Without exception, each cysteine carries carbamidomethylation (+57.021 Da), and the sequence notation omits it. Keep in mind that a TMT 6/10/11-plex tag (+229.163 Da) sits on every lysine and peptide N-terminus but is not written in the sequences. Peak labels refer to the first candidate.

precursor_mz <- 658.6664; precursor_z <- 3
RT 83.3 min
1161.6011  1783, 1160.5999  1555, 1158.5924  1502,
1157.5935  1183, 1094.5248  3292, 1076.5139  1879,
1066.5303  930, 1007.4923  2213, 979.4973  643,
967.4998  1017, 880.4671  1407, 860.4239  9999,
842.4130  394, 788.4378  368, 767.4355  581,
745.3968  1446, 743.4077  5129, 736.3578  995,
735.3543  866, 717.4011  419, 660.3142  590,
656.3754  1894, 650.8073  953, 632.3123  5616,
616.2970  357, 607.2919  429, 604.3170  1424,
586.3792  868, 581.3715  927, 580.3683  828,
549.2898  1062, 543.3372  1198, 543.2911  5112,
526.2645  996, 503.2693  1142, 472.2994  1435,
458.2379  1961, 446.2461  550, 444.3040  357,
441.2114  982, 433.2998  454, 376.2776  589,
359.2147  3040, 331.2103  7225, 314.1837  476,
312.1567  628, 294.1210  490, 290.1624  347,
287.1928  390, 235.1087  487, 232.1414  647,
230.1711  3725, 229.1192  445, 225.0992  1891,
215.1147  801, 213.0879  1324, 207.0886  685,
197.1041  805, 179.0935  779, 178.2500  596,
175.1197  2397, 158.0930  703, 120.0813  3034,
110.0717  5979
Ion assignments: 175.1197 (y1 +R); 232.1414 (y2 +G); 331.2103 (y3 +V); 543.2911 (y5 +PD); 656.3754 (y6 +I); 743.4077 (y7 +S); 880.4671 (y8 +H); 967.4998 (y9 +S); 359.2147 (b1 +E); 446.2461 (b2 +S); 503.2693 (b3 +G); 632.3123 (b4 +E); 745.3968 (b5 +I); 860.4239 (b6 +D); 1007.4923 (b7 +F); 1094.5248 (b8 +S); 616.2970 (b9²⁺ +H); 158.0930 (y1-NH3); 215.1147 (y2-NH3); 314.1837 (y3-NH3); 526.2645 (y5-NH3); 842.4130 (b6-H2O); 1076.5139 (b8-H2O); 607.2919 (b9-H2O²⁺); 650.8073 (b10-H2O²⁺); 604.3170 (a4); 717.4011 (a5); 979.4973 (a7); 1066.5303 (a8); 197.1041 (internal-SH-CO); 207.0886 (internal-SH-H2O); 213.0879 (internal-PD); 225.0992 (internal-SH); 229.1192 (internal-ID); 235.1087 (internal-FS); 312.1567 (internal-PDV); 110.0717 (H immonium); 120.0813 (F immonium); 230.1711 (cleaved tag)
Sequence: ESGEIDFSHSIPDVGR
Reliability: 99%
Mods: only the fixed ones | Elemental formula: C82[13C]4H133N22[15N]O30 | Monoisotopic mass: 1972.9693 Da | Mass error: +4.1 ppm | Matched intensity: 78% | Cleavages seen: 14 of 15 | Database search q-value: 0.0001 | Observed mass: 1972.977 Da

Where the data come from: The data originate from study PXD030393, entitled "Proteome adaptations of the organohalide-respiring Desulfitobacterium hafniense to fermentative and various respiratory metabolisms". The sample was taken from Desulfitobacterium hafniense DCB-2. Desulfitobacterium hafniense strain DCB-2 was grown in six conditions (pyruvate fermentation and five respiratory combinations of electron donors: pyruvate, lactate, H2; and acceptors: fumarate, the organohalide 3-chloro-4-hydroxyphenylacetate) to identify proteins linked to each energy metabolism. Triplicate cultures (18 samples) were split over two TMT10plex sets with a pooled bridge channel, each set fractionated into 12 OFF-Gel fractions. Conditions of this sample: strain: DCB-2; material: cells; extract: OFF-Gel peptide fraction; fraction: 01. Proteins were cut into peptides with trypsin. The measurements used Orbitrap Fusion Lumos as the mass spectrometer and HCD for fragmentation.